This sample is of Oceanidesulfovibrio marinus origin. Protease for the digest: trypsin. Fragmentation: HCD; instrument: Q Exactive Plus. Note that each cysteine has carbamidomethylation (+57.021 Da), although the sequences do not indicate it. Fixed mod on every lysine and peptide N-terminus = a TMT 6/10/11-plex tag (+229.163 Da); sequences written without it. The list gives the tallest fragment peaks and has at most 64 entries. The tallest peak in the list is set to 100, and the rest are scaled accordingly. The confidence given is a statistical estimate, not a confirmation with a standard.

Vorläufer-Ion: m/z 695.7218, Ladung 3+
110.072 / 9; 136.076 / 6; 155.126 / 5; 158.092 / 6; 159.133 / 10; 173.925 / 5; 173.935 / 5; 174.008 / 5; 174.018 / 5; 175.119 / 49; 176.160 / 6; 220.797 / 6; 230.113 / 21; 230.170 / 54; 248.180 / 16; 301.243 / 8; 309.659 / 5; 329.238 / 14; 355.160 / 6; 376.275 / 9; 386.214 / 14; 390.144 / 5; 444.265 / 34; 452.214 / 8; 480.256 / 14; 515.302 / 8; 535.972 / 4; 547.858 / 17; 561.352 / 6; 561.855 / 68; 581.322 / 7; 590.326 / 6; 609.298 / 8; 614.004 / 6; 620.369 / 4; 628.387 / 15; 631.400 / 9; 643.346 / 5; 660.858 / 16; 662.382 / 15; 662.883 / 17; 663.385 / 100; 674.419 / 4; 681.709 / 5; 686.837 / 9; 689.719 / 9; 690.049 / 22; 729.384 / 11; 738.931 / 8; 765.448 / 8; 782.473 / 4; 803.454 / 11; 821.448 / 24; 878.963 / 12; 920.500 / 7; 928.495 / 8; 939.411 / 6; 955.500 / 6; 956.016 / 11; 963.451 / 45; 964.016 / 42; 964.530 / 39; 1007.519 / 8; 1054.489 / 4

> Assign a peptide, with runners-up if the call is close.
VDALHKPQEEYAAR, probability 0.99

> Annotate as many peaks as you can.
110.072 is imm. H, 136.076 is imm. Y, 158.092 is y1-NH3, 175.119 is y1, 230.170 is tag ion, 301.243 is a1, 329.238 is b1, 355.160 is int. PQE, 444.265 is b2, 480.256 is y4, 515.302 is b3, 561.855 is b6++, 609.298 is y5, 628.387 is b4, 660.858 is y9++, 689.719 is precursor-H2O+++, 690.049 is precursor-NH3+++, 729.384 is y10++, 738.931 is b9++, 765.448 is b5, 803.454 is b10++, 821.448 is y12++, 878.963 is y13++, 920.500 is b12++, 956.016 is b13++, 963.451 is y8

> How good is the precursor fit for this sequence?
The calculated m/z is 695.7213, so the error is +0.7 ppm.

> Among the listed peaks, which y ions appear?
y1, y4, y5, y8, y9, y10, y12 and y13.

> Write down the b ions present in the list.
b1, b2, b3, b4, b5, b6, b9, b10, b12 and b13.